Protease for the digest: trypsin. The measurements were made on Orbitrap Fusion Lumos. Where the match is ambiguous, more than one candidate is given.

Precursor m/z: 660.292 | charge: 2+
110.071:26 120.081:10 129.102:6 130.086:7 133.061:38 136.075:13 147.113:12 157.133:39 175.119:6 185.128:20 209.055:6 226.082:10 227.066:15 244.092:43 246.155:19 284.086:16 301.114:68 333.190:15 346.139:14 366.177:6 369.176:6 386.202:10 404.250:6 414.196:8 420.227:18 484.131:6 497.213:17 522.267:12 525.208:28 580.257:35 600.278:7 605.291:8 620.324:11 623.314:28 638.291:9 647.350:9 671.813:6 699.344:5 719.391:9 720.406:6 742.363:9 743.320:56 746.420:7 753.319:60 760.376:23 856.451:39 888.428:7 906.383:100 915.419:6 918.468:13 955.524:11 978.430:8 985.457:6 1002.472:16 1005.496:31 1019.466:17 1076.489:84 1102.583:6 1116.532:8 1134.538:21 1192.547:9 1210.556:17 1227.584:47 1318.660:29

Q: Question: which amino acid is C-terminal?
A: Residue: lysine (K).

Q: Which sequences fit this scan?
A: DQGLYYC(+57.02)C(+57.02)IK
Confidence: 85%
Runners-up: DQGLYYC(+57.02)C(+57.02)LK, 10%

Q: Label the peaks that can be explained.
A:
129.102  y1-H2O
130.086  y1-NH3
136.075  imm Y
147.113  y1
226.082  b2-H2O
227.066  b2-NH3
244.092  b2
284.086  b3-NH3
301.114  b3
386.202  a4
414.196  b4
420.227  y3
484.131  internal-YC(+57.02)C(+57.02)
580.257  y4
743.320  y5
906.383  y6
1019.466  y7
1076.489  y8